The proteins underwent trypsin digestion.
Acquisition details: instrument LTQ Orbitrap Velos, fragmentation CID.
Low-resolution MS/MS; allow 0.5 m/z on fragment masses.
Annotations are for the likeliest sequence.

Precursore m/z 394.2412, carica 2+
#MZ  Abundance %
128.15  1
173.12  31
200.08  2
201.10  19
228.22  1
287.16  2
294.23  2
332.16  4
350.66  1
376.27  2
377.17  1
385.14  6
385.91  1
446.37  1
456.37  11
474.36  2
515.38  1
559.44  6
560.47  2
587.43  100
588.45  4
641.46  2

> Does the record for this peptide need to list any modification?
No reportable modification.

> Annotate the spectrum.
456.37 y4, 587.43 y5 +M, 294.23 y5++, 201.10 b2 +SI, 332.16 b3 +M, 228.22 y2-H2O, 173.12 a2, 385.14 precursor-H2O++, 588.45 y5 isotope

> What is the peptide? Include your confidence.
- SIMPLVK [98%]

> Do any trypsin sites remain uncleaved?
None were missed.

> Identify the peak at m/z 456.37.
The annotation at m/z 456.37 is y4, which stands for the last 4 residues (PLVK), charge 1+.

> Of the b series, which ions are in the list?
b2 and b3.